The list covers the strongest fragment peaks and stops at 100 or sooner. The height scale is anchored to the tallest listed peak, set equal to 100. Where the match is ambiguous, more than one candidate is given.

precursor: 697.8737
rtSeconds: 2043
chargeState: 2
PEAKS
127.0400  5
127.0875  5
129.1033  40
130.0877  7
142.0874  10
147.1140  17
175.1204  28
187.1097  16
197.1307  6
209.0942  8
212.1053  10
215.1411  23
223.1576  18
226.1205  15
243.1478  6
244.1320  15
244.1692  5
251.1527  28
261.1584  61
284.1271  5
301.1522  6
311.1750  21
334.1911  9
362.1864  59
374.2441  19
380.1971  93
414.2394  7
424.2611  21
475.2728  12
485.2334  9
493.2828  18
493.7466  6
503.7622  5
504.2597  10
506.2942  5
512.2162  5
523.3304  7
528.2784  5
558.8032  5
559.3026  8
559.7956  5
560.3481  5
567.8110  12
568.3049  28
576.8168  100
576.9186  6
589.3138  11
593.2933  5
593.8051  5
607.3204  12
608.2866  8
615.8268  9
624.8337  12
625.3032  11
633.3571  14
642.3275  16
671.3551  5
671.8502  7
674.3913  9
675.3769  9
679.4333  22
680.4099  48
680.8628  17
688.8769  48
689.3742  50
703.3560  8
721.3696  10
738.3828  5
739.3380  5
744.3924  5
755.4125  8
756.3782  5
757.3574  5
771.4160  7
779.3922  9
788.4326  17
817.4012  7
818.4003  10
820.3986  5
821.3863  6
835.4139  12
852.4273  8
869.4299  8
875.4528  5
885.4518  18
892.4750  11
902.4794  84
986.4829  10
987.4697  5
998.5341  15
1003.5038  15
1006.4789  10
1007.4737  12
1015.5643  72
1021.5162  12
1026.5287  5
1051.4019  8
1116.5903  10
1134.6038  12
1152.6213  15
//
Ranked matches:
1) ELHLNNNK[Carboxymethyl]LNK: medium
Neutral mass: 1393.733 Da
Interpreted peaks: y1 147.1140; y2 261.1584; y3 374.2441; y4 560.3481; y5 674.3913; y6 788.4326; y7 902.4794; y8 1015.5643; y9 1152.6213; y9++ 576.8168; y10++ 633.3571; b3 380.1971; b4 493.2828; b5 607.3204; b6 721.3696; b7 835.4139; b8 1021.5162; b9 1134.6038; y1-H2O 129.1033; y1-NH3 130.0877; y2-H2O 243.1478; y2-NH3 244.1320; y7-NH3 885.4518; y8-NH3 998.5341; y9-NH3++ 568.3049; b3-H2O 362.1864; b4-H2O 475.2728; b5-H2O 589.3138; b6-H2O 703.3560; b7-H2O 817.4012; b8-H2O 1003.5038; b9-H2O 1116.5903; b9-H2O++ 558.8032; b10-H2O++ 615.8268; a2 215.1411; prec-H2O++ 688.8769; prec-NH3++ 689.3742; LH-CO internal 223.1576; LH internal 251.1527; NK[Carboxymethyl] internal 301.1522; NK[Carboxymethyl]L internal 414.2394

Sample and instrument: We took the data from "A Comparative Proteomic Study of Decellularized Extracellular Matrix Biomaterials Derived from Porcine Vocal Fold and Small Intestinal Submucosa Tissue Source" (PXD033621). Source organism: Sus scrofa. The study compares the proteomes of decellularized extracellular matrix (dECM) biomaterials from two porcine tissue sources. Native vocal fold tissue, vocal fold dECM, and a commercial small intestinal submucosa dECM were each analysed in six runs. Sample conditions: material: small intestinal submucosa; treatment: decellularized (commercial). Cleaved with trypsin. The mass spectrometer was Orbitrap Fusion.